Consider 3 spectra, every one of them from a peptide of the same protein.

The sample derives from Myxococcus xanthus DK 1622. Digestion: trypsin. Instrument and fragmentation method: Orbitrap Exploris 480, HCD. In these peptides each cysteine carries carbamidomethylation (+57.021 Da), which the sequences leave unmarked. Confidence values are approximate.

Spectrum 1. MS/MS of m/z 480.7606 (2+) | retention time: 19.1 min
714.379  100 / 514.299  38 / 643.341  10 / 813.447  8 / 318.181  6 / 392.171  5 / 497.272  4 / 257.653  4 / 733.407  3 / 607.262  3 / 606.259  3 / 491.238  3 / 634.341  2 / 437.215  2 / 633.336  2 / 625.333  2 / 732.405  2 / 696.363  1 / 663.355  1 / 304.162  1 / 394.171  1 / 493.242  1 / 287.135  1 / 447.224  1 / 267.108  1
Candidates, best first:
- FVAEPLER (confident, 99%)
Annotated peaks:
- 257.653: y4²⁺
- 287.135: y2-NH3
- 304.162: y2
- 318.181: b3
- 447.224: b4
- 497.272: y4-NH3
- 514.299: y4
- 625.333: y5-H2O
- 643.341: y5
- 696.363: y6-H2O
- 714.379: y6
- 813.447: y7
Probable co-eluting peptide: GLEHPVVVDVGCR (3+), giving y3 392.171, b4 437.215, y4 491.238, b6 633.336, b7 732.405

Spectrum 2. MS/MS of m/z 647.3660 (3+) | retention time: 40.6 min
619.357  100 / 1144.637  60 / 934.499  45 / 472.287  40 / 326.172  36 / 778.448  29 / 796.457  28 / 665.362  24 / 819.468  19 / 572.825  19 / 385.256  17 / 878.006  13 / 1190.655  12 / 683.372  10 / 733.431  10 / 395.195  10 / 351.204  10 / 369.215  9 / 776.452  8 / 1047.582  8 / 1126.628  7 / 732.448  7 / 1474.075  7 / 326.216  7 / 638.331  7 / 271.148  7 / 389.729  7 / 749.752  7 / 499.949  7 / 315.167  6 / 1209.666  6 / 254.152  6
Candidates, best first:
- VAGSPIGTIPIDSLFSPIR (confident, 99%)
Annotated peaks:
- 315.167: b4
- 326.172: PID internal
- 369.215: PIGT internal
- 385.256: y3
- 472.287: y4
- 572.825: y10²⁺
- 619.357: y5
- 665.362: b8-H2O
- 683.372: b8
- 732.448: y6
- 778.448: b9-H2O
- 796.457: b9
- 819.468: y7
- 934.499: y8
- 1047.582: y9
- 1126.628: y10-H2O
- 1144.637: y10

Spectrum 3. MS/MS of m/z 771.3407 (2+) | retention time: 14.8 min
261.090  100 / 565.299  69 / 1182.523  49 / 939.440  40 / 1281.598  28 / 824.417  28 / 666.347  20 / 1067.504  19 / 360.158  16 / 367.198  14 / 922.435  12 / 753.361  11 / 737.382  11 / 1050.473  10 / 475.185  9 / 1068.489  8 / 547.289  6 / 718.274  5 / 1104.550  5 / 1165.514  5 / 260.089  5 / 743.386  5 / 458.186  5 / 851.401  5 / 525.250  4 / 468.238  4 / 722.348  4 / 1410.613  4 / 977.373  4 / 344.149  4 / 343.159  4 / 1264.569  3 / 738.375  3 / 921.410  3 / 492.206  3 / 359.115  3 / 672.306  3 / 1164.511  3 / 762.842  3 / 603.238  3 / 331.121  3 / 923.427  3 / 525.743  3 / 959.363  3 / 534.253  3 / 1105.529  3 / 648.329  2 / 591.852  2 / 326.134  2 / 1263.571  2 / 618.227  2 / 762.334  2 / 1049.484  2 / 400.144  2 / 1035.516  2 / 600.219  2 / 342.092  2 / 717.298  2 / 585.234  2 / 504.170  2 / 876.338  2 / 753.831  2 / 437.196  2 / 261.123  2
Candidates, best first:
- MEVDQDSATPTYGK (confident, 99%)
Annotated peaks:
- 261.090: b2
- 343.159: VDQ internal
- 360.158: b3
- 367.198: y3
- 458.186: VDQD internal
- 468.238: y4
- 475.185: b4
- 525.250: y10-H2O²⁺
- 525.743: y10-NH3²⁺
- 534.253: y10²⁺
- 547.289: y5-H2O
- 565.299: y5
- 585.234: b5-H2O
- 603.238: b5
- 648.329: y6-H2O
- 666.347: y6
- 718.274: b6
- 737.382: y7
- 762.334: prec-H2O²⁺
- 762.842: prec-NH3²⁺
- 824.417: y8
- 876.338: b8
- 939.440: y9
- 959.363: b9-H2O
- 977.373: b9
- 1049.484: y10-H2O
- 1050.473: y10-NH3
- 1067.504: y10
- 1164.511: y11-H2O
- 1165.514: y11-NH3
- 1182.523: y11
- 1263.571: y12-H2O
- 1264.569: y12-NH3
- 1281.598: y12
- 1410.613: y13

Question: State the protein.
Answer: DNA-directed RNA polymerase subunit alpha (rpoA, Q1D748).

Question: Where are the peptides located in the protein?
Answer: MEVDQDSATPTYGK (19-32), FVAEPLER (33-40), VAGSPIGTIPIDSLFSPIR (166-184).

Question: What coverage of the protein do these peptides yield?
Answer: Of 340 residues, they cover 41 (12%).